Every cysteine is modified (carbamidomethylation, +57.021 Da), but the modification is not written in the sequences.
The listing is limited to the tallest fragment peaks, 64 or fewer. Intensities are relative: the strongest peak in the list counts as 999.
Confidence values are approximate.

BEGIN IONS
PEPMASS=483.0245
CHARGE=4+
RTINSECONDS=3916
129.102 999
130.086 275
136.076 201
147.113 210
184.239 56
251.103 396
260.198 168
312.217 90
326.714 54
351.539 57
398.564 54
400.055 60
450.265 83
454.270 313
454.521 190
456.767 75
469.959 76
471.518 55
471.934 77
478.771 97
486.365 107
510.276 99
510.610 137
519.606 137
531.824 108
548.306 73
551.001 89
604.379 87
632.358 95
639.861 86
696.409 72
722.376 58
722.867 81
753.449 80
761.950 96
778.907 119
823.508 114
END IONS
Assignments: {"147.113": "y1+", "260.198": "y2+", "486.365": "y4+", "312.217": "y5++", "823.508": "y7+", "604.379": "y10++", "469.959": "y12+++", "761.950": "y13++", "551.001": "y14+++", "454.270": "y15++++", "722.376": "b12++", "778.907": "b13++", "519.606": "b13+++", "129.102": "y1-H2O+", "130.086": "y1-NH3+", "531.824": "y9-NH3++", "753.449": "y13-NH3++", "251.103": "a2+", "478.771": "p-NH3++++", "136.076": "imm(Y)", "454.521": "y15++++ 13C"}
Sequence: DYKDSLKQKAEHLIIK - secure
Modifications: none; Molecular formula: C87H145N23O26; Precursor error: -2.2 ppm; Matched intensity: 77%; Cleavages seen: 11 of 15; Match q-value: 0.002; Species: Trichoplusia ni; Specificity: one end was not made by the enzyme; Order not fixed by the main ion series: S5-L6, K7-K9, A10-E11

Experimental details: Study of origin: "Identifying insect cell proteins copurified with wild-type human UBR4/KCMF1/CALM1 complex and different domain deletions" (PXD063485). The sample was obtained from Trichoplusia ni. The sample: strain: High Five cells; material: purified recombinant human UBR4/KCMF1/CALM1 complex with copurified insect proteins; extract: HisTrap affinity and size-exclusion purification. Proteolysis was carried out with Asp-N. MS/MS on Orbitrap Exploris 480, fragmentation by HCD.